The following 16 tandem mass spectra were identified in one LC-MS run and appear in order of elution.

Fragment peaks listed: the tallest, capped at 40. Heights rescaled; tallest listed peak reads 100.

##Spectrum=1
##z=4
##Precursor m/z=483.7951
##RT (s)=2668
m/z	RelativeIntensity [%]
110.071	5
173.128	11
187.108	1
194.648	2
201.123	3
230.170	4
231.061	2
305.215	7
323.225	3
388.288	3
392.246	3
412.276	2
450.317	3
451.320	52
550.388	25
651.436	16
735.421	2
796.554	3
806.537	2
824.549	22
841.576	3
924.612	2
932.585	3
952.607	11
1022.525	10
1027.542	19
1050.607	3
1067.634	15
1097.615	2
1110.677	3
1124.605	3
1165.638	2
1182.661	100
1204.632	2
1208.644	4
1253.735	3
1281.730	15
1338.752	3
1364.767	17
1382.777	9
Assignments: {"y1": 451.320, "y2": 550.388, "y3": 651.436, "b1": 392.246, "b2": 824.549, "b3": 952.607, "b4": 1067.634, "b5": 1182.661, "b6": 1281.730, "b7": 1382.777, "b2-H2O": 806.537, "b4-NH3": 1050.607, "b5-NH3": 1165.638, "b7-H2O": 1364.767, "a2": 796.554, "a3": 924.612, "a6": 1253.735, "internal-VT-CO": 173.128, "internal-VT": 201.123, "internal-DD": 231.061, "tag ion": 305.215}
Call: [+304.2071]-SK[+304.2071]QDDVTVK[+304.2071]
How sure: confident
Calculated monoisotopic mass: 1931.1509 Da; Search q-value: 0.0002; Residues the ladder does not order: none

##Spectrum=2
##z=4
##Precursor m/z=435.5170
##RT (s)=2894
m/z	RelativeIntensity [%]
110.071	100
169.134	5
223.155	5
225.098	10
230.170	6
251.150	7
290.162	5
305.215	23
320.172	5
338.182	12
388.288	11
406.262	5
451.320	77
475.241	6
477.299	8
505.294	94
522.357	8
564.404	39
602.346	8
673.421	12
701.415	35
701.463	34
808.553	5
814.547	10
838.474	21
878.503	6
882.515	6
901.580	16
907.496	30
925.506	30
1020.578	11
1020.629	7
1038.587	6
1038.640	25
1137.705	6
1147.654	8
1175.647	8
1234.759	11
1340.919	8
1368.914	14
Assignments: {"y1": 451.320, "y2": 564.404, "y3": 701.463, "y4": 814.547, "y5": 901.580, "y6": 1038.640, "y7": 1137.705, "y8": 1234.759, "b2": 505.294, "b3": 602.346, "b4": 701.415, "b5": 838.474, "b6": 925.506, "b7": 1038.587, "b8": 1175.647, "y6-H2O": 1020.629, "b6-H2O": 907.496, "b7-H2O": 1020.578, "a1": 406.262, "a2": 477.299, "a4": 673.421, "a8": 1147.654, "internal-LH-CO": 223.155, "internal-HS": 225.098, "internal-LH": 251.150, "internal-HSL-H2O": 320.172, "internal-HSL": 338.182, "internal-HSLH": 475.241, "imm(H)": 110.071, "tag ion": 305.215}
Call: [+304.2071]-EAPVHSLHLK[+304.2071]
How sure: confident
Calculated monoisotopic mass: 1738.0387 Da; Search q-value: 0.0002; Residues the ladder does not order: E1-A2

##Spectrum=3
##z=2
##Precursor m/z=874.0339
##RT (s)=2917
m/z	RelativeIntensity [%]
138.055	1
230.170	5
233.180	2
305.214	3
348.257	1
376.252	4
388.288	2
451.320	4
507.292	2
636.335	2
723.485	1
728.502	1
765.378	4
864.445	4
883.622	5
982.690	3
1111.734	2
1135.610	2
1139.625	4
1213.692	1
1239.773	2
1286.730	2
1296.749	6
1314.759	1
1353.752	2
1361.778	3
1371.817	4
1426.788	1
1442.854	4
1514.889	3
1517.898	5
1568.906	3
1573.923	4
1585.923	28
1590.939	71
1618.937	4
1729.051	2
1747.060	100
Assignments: {"y1": 451.320, "y2": 883.622, "y6": 1371.817, "b1": 376.252, "b2": 507.292, "b5": 864.445, "b6": 1296.749, "a1": 348.257, "parent": 1747.060, "tag ion": 305.214}
Call: [+304.2071]-AMDIEK[+304.2071]K[+304.2071]
How sure: fairly confident
Calculated monoisotopic mass: 1746.0531 Da; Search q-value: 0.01; Residues the ladder does not order: D3-E5

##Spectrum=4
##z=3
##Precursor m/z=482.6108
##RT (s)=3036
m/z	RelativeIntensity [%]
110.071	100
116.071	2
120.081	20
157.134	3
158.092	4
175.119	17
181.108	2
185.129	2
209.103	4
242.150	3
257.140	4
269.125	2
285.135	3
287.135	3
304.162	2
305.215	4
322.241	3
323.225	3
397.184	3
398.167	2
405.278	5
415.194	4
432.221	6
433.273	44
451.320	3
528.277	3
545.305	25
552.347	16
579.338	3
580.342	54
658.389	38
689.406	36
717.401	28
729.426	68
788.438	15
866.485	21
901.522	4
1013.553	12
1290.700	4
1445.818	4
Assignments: {"y1": 175.119, "y2": 304.162, "y3": 432.221, "y4": 545.305, "y5": 658.389, "y6": 729.426, "y7": 866.485, "y8": 1013.553, "b1": 433.273, "b2": 580.342, "b3": 717.401, "b4": 788.438, "b5": 901.522, "y1-NH3": 158.092, "y2-NH3": 287.135, "y3-NH3": 415.194, "y4-NH3": 528.277, "a1": 405.278, "a2": 552.347, "a3": 689.406, "parent": 1445.818, "internal-AI-CO": 157.134, "internal-HA-CO": 181.108, "internal-AI": 185.129, "internal-HA": 209.103, "internal-LQ": 242.150, "internal-FH-CO": 257.140, "internal-FH": 285.135, "imm(H)": 110.071, "imm(F)": 120.081, "tag ion": 305.215}
Call: [+304.2071]-QFHAILQER
How sure: confident
Calculated monoisotopic mass: 1444.8111 Da; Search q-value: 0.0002; Residues the ladder does not order: none

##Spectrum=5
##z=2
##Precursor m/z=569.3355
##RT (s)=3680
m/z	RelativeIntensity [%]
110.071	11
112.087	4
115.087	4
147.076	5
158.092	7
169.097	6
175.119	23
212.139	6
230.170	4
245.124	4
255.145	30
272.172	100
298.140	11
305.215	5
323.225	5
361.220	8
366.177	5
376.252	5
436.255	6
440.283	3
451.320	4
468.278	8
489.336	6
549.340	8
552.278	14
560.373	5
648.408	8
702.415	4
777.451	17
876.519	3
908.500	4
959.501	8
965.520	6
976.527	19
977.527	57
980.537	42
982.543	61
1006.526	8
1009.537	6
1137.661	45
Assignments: {"y1": 175.119, "y3": 361.220, "y6": 702.415, "b1": 436.255, "b2": 549.340, "b3": 648.408, "b4": 777.451, "b5": 876.519, "y1-NH3": 158.092, "y2-NH3": 245.124, "parent": 1137.661, "imm(R-NH3)": 112.087, "tag ion": 305.215}
Call: [+304.2071]-MIVEVSR
How sure: confident
Calculated monoisotopic mass: 1136.6548 Da; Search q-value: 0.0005; Residues the ladder does not order: none

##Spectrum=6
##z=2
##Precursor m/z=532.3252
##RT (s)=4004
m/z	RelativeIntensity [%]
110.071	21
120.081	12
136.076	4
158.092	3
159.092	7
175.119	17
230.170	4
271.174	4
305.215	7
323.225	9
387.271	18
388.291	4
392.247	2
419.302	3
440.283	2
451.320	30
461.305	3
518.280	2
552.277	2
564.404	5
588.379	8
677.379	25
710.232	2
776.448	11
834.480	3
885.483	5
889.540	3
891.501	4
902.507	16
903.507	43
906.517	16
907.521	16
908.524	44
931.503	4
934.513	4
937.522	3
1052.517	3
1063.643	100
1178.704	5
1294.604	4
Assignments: {"y1": 175.119, "y3": 387.271, "b1": 392.247, "b4": 677.379, "b5": 776.448, "b6": 889.540, "y1-NH3": 158.092, "y2-NH3": 271.174, "parent": 1063.643, "tag ion": 305.215}
Call: [+304.2071]-SLGDVLR
How sure: fairly confident
Calculated monoisotopic mass: 1062.6358 Da; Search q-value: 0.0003; Residues the ladder does not order: L2-D4

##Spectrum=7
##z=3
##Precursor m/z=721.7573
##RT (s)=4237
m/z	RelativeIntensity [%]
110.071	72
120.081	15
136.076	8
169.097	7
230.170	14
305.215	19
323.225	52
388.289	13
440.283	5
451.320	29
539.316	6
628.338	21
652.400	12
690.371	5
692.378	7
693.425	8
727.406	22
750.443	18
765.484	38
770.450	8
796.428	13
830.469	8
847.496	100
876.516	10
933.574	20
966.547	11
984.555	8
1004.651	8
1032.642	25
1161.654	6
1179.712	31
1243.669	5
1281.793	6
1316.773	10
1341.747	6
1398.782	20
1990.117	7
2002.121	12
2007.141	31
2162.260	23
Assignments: {"y1": 451.320, "y3": 693.425, "y4": 750.443, "y5": 847.496, "y6": 984.555, "y10": 1398.782, "b2": 539.316, "b3": 652.400, "b4": 765.484, "b6": 933.574, "b7": 1032.642, "b8": 1179.712, "b9": 1316.773, "y5-NH3": 830.469, "a7": 1004.651, "internal-PA": 169.097, "imm(H)": 110.071, "imm(F)": 120.081, "tag ion": 305.215}
Call: [+304.2071]-FSILPAVFHPGNQK[+304.2071]
How sure: confident
Calculated monoisotopic mass: 2162.2497 Da; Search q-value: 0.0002; Residues the ladder does not order: F1-S2, P5-A6, N12-Q13

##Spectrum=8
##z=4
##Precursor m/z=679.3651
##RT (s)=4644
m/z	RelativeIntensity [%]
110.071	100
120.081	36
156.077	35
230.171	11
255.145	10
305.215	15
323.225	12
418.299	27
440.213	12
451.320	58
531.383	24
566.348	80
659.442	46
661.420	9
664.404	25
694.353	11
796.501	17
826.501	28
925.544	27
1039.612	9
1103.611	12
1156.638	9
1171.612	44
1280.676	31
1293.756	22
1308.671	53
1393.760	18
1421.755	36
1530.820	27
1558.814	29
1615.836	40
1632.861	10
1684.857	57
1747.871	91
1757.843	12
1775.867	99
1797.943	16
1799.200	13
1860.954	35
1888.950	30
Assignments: {"y1": 451.320, "y2": 566.348, "y4": 826.501, "y7": 1156.638, "b1": 418.299, "b2": 531.383, "b3": 659.442, "b4": 796.501, "b5": 925.544, "b7": 1171.612, "b8": 1308.671, "b9": 1421.755, "b10": 1558.814, "b11": 1615.836, "b12": 1775.867, "b13": 1888.950, "y3-H2O": 661.420, "b12-H2O": 1757.843, "a8": 1280.676, "a9": 1393.760, "a10": 1530.820, "a12": 1747.871, "a13": 1860.954, "imm(H)": 110.071, "imm(F)": 120.081, "tag ion": 305.215}
Call: [+304.2071]-IIQHEMDHLHGC[+57.0215]LFIDK[+304.2071]
How sure: confident
Calculated monoisotopic mass: 2713.4329 Da; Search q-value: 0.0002; Residues the ladder does not order: M6-D7, F14-I15

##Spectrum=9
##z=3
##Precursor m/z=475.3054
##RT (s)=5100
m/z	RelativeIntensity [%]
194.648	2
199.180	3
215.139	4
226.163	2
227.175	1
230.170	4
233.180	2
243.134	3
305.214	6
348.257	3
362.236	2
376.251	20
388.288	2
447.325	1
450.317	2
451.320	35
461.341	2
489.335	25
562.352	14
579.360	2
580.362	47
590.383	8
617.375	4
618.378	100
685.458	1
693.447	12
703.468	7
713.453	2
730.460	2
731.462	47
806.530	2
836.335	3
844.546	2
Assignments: {"y1": 451.320, "y1 2+": 226.163, "y2": 580.362, "y3": 693.447, "y4": 806.530, "b1": 376.251, "b2": 489.335, "b3": 618.378, "b4": 731.462, "b5": 844.546, "y2-H2O": 562.352, "b4-H2O": 713.453, "a1": 348.257, "a2": 461.341, "a3": 590.383, "a4": 703.468, "internal-LL-CO": 199.180, "internal-IE-CO": 215.139, "internal-LL": 227.175, "internal-IE": 243.134, "tag ion": 305.214}
Call: [+304.2071]-AIELLEK[+304.2071]
How sure: fairly confident
Other contenders: [+304.2071]-ALELLEK[+304.2071] [doubtful]
Mass alone cannot separate the I and L versions.
Calculated monoisotopic mass: 1422.8943 Da; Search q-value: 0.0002; Residues the ladder does not order: none

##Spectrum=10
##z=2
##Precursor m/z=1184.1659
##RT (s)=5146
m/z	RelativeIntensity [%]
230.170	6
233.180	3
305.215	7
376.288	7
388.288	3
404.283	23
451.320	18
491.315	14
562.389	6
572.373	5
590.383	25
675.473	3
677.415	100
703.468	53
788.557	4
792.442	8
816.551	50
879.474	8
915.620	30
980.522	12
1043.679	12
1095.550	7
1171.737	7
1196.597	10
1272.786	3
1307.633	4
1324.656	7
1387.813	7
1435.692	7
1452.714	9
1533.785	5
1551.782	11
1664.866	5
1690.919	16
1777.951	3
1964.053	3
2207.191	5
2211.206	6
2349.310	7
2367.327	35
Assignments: {"y1": 451.320, "y3": 677.415, "y4": 792.442, "y5": 879.474, "y6": 980.522, "y7": 1095.550, "y8": 1196.597, "y9": 1324.656, "y10": 1452.714, "y11": 1551.782, "y12": 1664.866, "y13": 1777.951, "y15": 1964.053, "b1": 404.283, "b2": 491.315, "b3": 590.383, "b4": 703.468, "b5": 816.551, "b6": 915.620, "b7": 1043.679, "b8": 1171.737, "b9": 1272.786, "b10": 1387.813, "b13": 1690.919, "y9-NH3": 1307.633, "y10-NH3": 1435.692, "y11-H2O": 1533.785, "b3-H2O": 572.373, "a1": 376.288, "a3": 562.389, "a4": 675.473, "a5": 788.557, "parent": 2367.327, "tag ion": 305.215}
Call: [+304.2071]-VSVLIVQQTDTSDPEK[+304.2071]
How sure: confident
Calculated monoisotopic mass: 2366.3190 Da; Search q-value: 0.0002; Residues the ladder does not order: P14-E15

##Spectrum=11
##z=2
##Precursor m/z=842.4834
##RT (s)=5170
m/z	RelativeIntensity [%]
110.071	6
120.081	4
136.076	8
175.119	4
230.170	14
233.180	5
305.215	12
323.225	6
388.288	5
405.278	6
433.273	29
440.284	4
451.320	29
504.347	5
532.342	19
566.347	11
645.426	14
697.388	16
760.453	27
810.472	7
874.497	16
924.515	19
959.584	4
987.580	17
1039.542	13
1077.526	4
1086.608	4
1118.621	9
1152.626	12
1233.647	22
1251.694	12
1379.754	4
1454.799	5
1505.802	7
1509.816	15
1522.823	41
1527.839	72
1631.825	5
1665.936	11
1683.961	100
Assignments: {"y1": 451.320, "y2": 566.347, "y3": 697.388, "y4": 810.472, "y5": 924.515, "y6": 1039.542, "y7": 1152.626, "y8": 1251.694, "b1": 433.273, "b2": 532.342, "b3": 645.426, "b4": 760.453, "b5": 874.497, "b6": 987.580, "b7": 1118.621, "b8": 1233.647, "a1": 405.278, "a2": 504.347, "a6": 959.584, "parent": 1683.961, "tag ion": 305.215}
Call: [+304.2071]-QVLDNLMDK[+304.2071]
How sure: confident
Calculated monoisotopic mass: 1682.9522 Da; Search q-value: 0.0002; Residues the ladder does not order: none

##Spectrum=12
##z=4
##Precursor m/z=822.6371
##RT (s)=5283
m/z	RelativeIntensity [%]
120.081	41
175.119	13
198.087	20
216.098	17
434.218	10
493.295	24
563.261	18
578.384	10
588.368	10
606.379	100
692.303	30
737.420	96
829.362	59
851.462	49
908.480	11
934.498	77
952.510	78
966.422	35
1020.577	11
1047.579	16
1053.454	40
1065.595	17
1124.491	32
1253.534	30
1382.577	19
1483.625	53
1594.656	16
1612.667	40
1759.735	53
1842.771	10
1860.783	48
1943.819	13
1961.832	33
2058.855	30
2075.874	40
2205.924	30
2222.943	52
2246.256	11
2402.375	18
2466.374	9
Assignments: {"y1": 175.119, "y3": 434.218, "y4": 563.261, "y5": 692.303, "y6": 829.362, "y7": 966.422, "y8": 1053.454, "y9": 1124.491, "y10": 1253.534, "y11": 1382.577, "y12": 1483.625, "y13": 1612.667, "y14": 1759.735, "y15": 1860.783, "y16": 1961.832, "y17": 2075.874, "y18": 2222.943, "b2": 493.295, "b3": 606.379, "b4": 737.420, "b5": 851.462, "b6": 952.510, "b7": 1065.595, "y13-H2O": 1594.656, "y15-H2O": 1842.771, "y16-H2O": 1943.819, "y17-NH3": 2058.855, "y18-NH3": 2205.924, "b3-H2O": 588.368, "b6-H2O": 934.498, "b7-H2O": 1047.579, "a3": 578.384, "internal-NT-H2O": 198.087, "internal-NT": 216.098, "imm(F)": 120.081}
Call: [+304.2071]-STLMNTLFNTTFETEEASHHEEC[+57.0215]VR
How sure: confident
Calculated monoisotopic mass: 3286.5195 Da; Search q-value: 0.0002; Residues the ladder does not order: S1-T2, C23-V24

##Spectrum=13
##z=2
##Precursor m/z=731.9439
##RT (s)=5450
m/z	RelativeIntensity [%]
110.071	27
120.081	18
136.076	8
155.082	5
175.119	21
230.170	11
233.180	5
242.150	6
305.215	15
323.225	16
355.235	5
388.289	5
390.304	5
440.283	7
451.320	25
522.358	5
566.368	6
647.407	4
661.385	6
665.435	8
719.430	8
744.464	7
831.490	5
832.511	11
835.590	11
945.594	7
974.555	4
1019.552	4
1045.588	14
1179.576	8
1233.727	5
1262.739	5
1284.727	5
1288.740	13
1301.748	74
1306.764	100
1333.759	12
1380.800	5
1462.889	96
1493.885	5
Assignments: {"y1": 175.119, "y6": 744.464, "y8": 974.555, "y9": 1045.588, "b4": 719.430, "b5": 832.511, "b6": 945.594, "a1": 390.304, "parent": 1462.889, "tag ion": 305.215}
Call: [+304.2071]-IATELLLTER
How sure: fairly confident
Calculated monoisotopic mass: 1461.8727 Da; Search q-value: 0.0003; Residues the ladder does not order: T3-E4, L7-E9

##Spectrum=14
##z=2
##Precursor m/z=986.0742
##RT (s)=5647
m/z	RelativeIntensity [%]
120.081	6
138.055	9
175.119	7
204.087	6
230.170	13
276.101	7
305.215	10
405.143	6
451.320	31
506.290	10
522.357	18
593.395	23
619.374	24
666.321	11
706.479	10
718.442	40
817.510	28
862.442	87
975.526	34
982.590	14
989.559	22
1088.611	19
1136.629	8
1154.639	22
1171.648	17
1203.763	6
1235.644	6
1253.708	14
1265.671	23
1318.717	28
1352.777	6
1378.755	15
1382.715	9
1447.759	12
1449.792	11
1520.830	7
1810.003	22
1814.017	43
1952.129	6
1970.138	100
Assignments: {"y1": 451.320, "y2": 522.357, "y3": 593.395, "y4": 706.479, "y6": 982.590, "y8": 1154.639, "y9": 1253.708, "y10": 1352.777, "b3": 506.290, "b4": 619.374, "b5": 718.442, "b6": 817.510, "b8": 989.559, "b9": 1136.629, "b10": 1265.671, "b11": 1378.755, "b12": 1449.792, "b13": 1520.830, "imm(F)": 120.081, "tag ion": 305.215}
Call: [+304.2071]-GGSLVVGDFEIAAK[+304.2071]
How sure: confident
Calculated monoisotopic mass: 1970.1334 Da; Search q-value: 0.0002; Residues the ladder does not order: G1-S3, G7-D8

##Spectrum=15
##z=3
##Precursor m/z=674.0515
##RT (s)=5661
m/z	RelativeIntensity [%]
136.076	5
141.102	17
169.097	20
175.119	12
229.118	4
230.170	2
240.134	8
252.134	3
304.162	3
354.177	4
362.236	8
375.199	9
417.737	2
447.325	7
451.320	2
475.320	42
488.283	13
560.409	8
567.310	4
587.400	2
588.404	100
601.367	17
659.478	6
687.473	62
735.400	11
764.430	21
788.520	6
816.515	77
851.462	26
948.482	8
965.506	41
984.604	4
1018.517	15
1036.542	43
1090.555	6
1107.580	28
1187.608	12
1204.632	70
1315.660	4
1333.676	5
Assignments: {"y1": 175.119, "y2": 304.162, "y3": 375.199, "y4": 488.283, "y5": 601.367, "y6": 764.430, "y7": 851.462, "y8": 965.506, "y9": 1036.542, "y10": 1107.580, "y11": 1204.632, "y12": 1333.676, "b1": 362.236, "b2": 475.320, "b3": 588.404, "b4": 687.473, "b5": 816.515, "b7": 984.604, "y8-NH3": 948.482, "y10-NH3": 1090.555, "y11-NH3": 1187.608, "y12-H2O": 1315.660, "a2": 447.325, "a3": 560.409, "a4": 659.478, "a5": 788.520, "internal-PA-CO": 141.102, "internal-PA": 169.097, "internal-VE": 229.118, "internal-PAA": 240.134, "internal-PAAN": 354.177, "imm(Y)": 136.076}
Call: [+304.2071]-GLLVEPAANSYLLAER
How sure: confident
Calculated monoisotopic mass: 2019.1325 Da; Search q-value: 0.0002; Residues the ladder does not order: none

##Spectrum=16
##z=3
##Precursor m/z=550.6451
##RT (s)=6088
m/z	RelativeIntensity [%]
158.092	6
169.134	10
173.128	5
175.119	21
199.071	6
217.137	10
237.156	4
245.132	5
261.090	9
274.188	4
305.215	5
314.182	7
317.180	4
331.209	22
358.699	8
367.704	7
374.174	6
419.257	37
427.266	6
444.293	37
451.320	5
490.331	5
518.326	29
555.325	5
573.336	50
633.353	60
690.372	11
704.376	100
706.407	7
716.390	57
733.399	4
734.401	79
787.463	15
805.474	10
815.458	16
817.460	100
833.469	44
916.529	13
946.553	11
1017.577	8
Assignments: {"y1": 175.119, "y2": 274.188, "y3": 331.209, "y4": 444.293, "y5": 573.336, "y6": 704.376, "y7": 817.460, "y8": 916.529, "y9": 1017.577, "b1": 419.257, "b2": 518.326, "b3": 633.353, "b4": 734.401, "b5": 833.469, "b6": 946.553, "y1-NH3": 158.092, "y3-NH3": 314.182, "y4-NH3": 427.266, "y5-H2O": 555.325, "b4-H2O": 716.390, "b5-H2O": 815.458, "a2": 490.331, "a4": 706.407, "a5": 805.474, "internal-LM-CO": 217.137, "internal-LM": 245.132, "internal-ME": 261.090, "internal-LME": 374.174, "tag ion": 305.215}
Call: [+304.2071]-NVDTVLMELGVR
How sure: confident
Calculated monoisotopic mass: 1648.9143 Da; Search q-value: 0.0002; Residues the ladder does not order: none

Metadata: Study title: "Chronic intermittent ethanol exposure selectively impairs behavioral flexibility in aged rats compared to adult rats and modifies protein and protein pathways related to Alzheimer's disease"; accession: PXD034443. Sample species: Rattus norvegicus. Sample conditions: material: hippocampus; time: young adult (8 weeks old at start); tmt mix: ethanol gavage and water gavage rats; fraction: 5. Proteins were digested with trypsin. Mass spectrometer: Q Exactive HF.